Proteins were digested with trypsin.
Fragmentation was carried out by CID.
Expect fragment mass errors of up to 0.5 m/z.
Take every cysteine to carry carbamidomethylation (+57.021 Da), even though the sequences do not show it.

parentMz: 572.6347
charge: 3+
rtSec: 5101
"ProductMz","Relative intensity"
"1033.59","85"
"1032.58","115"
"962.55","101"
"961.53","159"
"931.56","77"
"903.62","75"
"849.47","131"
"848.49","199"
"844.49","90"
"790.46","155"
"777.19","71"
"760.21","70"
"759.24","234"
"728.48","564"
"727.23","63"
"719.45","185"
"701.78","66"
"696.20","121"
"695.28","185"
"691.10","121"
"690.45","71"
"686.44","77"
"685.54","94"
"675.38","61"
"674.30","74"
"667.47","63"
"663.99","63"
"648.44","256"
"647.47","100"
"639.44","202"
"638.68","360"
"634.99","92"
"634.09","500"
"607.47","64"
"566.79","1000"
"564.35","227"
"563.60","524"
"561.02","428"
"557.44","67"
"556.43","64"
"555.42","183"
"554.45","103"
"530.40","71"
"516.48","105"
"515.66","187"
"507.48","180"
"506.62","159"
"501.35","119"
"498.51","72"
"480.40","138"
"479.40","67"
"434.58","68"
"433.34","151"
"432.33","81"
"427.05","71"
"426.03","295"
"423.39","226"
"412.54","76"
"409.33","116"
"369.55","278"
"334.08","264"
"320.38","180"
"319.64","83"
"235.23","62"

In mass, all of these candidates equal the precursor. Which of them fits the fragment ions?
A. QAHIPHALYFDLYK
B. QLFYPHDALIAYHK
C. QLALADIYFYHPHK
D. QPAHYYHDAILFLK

QAHIPHALYFDLYK, candidate A. The number of matched b and y ions is 11 for A, 2 for B, 1 for C and 4 for D.

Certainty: very strong
Fragment ions: 423.39 y3; 432.33 b4-H2O or b11+++; 433.34 b4-NH3; 506.62 y12+++; 507.48 b9-H2O++; 566.79 prec-H2O+++; 634.09 y10++; 638.68 b11-H2O++; 647.47 b11++; 685.54 y5; 690.45 y11++; 759.24 y12++; 848.49 y6; 849.47 y6 isotope; 961.53 y7; 962.55 y7 isotope; 1032.58 y8; 1033.59 y8 isotope